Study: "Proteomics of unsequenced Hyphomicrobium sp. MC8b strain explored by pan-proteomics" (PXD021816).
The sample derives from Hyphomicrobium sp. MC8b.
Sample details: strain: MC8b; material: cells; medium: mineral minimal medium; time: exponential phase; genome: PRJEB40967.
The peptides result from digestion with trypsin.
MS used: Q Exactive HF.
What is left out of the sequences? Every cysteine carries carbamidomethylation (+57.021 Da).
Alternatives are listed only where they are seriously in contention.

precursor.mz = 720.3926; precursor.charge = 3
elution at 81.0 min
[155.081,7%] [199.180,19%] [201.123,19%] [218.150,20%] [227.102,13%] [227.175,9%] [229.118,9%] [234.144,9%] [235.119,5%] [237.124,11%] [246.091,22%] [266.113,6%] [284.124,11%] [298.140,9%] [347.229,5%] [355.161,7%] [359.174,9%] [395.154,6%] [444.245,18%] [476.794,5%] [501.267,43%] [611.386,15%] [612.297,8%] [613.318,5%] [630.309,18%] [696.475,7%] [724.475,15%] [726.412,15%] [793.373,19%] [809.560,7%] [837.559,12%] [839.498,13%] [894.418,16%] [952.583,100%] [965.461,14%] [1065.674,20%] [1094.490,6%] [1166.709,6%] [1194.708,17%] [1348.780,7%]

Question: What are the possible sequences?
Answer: ILLRDIIDLEATYEGPEAK [very strong, 99%]

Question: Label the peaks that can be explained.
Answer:
| m/z | ion |
|---|---|
| 155.08 | internal GP |
| 199.18 | a2 |
| 201.12 | y2-NH3 |
| 218.15 | y2 |
| 227.10 | internal PE |
| 227.18 | b2 |
| 229.12 | internal DI |
| 266.11 | internal EGP-H2O |
| 284.12 | internal EGP |
| 298.14 | internal PEA |
| 355.16 | internal GPEA |
| 444.25 | y4 |
| 476.79 | b8++ |
| 501.27 | y5 |
| 611.39 | b5 |
| 612.30 | y6-H2O |
| 630.31 | y6 |
| 696.48 | a6 |
| 724.48 | b6 |
| 793.37 | y7 |
| 809.56 | a7 |
| 837.56 | b7 |
| 894.42 | y8 |
| 952.58 | b8 |
| 965.46 | y9 |
| 1065.67 | b9 |
| 1094.49 | y10 |
| 1166.71 | a10 |
| 1194.71 | b10 |
| 1348.78 | b12-H2O |

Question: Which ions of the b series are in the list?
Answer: b2, b5, b6, b7, b8, b9 and b10.